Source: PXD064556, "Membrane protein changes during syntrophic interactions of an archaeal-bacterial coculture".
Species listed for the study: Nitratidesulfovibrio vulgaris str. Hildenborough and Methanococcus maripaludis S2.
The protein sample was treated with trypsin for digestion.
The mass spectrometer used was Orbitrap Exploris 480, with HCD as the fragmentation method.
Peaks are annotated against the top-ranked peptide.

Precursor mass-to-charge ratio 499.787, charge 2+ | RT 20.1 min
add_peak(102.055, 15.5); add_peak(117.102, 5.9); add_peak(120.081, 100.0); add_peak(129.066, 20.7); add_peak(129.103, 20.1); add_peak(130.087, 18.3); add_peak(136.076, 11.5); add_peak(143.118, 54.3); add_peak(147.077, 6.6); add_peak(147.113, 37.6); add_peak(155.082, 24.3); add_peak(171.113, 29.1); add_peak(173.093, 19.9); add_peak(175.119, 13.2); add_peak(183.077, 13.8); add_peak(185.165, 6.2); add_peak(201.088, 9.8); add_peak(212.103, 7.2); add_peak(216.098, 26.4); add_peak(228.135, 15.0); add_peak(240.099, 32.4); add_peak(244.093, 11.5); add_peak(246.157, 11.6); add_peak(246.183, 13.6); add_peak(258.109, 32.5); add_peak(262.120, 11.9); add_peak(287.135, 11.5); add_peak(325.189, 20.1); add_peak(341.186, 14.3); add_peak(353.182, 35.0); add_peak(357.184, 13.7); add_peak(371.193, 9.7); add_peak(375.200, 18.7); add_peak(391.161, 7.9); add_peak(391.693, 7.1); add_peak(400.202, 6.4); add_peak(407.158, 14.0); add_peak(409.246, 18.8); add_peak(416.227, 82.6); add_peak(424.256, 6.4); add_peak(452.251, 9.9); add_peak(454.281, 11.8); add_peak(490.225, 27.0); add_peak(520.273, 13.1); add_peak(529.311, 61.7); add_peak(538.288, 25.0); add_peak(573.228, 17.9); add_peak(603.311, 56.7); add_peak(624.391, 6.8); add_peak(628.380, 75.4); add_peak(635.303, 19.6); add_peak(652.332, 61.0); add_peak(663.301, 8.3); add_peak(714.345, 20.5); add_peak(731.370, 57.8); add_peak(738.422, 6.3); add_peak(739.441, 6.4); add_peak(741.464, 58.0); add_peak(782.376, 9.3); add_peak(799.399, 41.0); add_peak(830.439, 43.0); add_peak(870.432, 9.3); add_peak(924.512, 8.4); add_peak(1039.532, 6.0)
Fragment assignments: 175.119 [y1 +R] | 416.227 [y4 +PSG] | 529.311 [y5 +L] | 628.380 [y6 +V] | 741.464 [y7 +I] | 258.109 [b2 +EQ] | 371.193 [b3 +I] | 240.099 [b2-18] | 353.182 [b3-18] | 452.251 [b4-18] | 102.055 [a1]
Sequences that fit: {"EQIVLPSGR": "99%"}
Share of listed intensity explained: 28% | Cleavages seen: 5 of 8 | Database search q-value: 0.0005 | From protein: Large ribosomal subunit protein uL1 (rpl1, Q6M0L0) | Location: 46-54 | Order taken from the database: E1-Q2, P6-G8
Looks chimeric with: GIVQLDEAR, 2+, precursor 500.78. Ions: 171.113 [b2] | 246.157 [y2] | 375.200 [y3] | 490.225 [y4] | 603.311 [y5] | 731.370 [y6] | 830.439 [y7]